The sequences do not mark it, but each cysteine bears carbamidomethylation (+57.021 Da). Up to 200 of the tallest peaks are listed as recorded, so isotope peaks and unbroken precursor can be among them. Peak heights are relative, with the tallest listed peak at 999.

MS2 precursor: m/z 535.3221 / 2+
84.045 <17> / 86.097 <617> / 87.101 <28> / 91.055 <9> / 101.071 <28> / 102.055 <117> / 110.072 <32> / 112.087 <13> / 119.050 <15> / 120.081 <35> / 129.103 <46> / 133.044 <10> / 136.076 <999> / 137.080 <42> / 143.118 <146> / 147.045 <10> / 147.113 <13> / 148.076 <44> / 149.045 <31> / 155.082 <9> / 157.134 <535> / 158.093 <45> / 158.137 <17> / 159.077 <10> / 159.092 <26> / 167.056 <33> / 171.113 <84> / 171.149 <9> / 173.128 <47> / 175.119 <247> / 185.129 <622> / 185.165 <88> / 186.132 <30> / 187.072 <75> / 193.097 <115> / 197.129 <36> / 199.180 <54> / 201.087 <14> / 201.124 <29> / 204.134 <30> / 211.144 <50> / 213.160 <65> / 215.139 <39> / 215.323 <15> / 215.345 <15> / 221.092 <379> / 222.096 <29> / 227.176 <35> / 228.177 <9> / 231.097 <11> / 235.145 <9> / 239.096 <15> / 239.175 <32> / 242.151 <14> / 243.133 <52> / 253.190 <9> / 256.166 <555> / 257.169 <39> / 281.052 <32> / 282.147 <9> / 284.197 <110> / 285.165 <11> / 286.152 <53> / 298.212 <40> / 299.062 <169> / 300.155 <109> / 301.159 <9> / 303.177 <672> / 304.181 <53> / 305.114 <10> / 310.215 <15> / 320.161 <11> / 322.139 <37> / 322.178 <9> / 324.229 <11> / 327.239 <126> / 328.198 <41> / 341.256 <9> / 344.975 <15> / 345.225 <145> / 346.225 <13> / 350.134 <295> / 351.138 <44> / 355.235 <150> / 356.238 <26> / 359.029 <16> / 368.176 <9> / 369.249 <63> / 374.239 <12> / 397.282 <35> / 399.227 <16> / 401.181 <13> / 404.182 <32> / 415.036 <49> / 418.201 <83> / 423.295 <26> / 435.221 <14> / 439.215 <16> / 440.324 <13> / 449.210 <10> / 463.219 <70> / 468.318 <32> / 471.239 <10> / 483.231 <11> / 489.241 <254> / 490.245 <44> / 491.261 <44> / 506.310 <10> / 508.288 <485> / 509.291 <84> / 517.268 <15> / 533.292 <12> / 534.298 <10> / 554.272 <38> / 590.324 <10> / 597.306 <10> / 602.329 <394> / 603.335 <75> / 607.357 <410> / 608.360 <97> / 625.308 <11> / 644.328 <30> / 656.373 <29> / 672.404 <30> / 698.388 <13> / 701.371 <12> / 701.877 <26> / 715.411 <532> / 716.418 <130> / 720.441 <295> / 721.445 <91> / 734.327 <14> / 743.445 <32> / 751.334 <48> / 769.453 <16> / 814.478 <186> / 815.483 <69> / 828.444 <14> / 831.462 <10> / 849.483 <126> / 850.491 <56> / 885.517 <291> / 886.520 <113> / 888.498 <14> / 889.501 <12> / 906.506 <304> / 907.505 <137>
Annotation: y1 at 175.119; y2 at 303.177; y3 at 418.201; y4 at 489.241; y5 at 602.329; y6 at 715.411; y7 at 814.478; y8 at 885.517; b2 at 185.129; b3 at 256.166; b4 at 355.235; b5 at 468.318; y1-NH3 at 158.093; y2-H2O at 285.165; y2-NH3 at 286.152; y3-NH3 at 401.181; y6-NH3 at 698.388; y7-NH3++ at 399.227; a2 at 157.134; a4 at 327.239; a5 at 440.324; int. AV-CO at 143.118; int. AD-CO at 159.077; int. AV at 171.113; int. VL-CO at 185.165; int. AD at 187.072; int. LL-CO at 199.180; int. VL at 213.160; int. LL at 227.176; int. LAV at 284.197; int. LLA at 298.212; int. LAD at 300.155; int. LAVL at 397.282; Imm-Q-NH3 at 84.045; Imm-L/I at 86.097; Imm-Q at 101.071; Imm-R-NH3 at 112.087; Imm-L/I isotope at 87.101; a2 isotope at 158.137; b2 isotope at 186.132; int. LL isotope at 228.177; b3 isotope at 257.169; int. LAD isotope at 301.159; y2 isotope at 304.181; b4 isotope at 356.238; y4 isotope at 490.245; y5 isotope at 603.335; y6 isotope at 716.418; y7 isotope at 815.483; y8 isotope at 886.520
Ranked matches:
- ALAVLLADQR (near certain, 99%)
PTMs: none
Formula: C47H84N14O14
Precursor mass error: +0.5 ppm
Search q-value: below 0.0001
Observed mass: 1068.630 Da
Stretches of unproven order: A1-L2
Looks chimeric with: YGELVYGLR (2+, m/z 535.29): b2 at 221.092; y3 at 345.225; b3 at 350.134; b4 at 463.219; y4 at 508.288; y5 at 607.357; y6 at 720.441; y7 at 849.483; y8 at 906.506

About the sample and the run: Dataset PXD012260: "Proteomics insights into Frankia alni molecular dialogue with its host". The sample material stems from Frankia alni ACN14a. Conditions of this sample: strain: ACN14a. Proteolysis: trypsin. What were the spectra measured on? Q Exactive.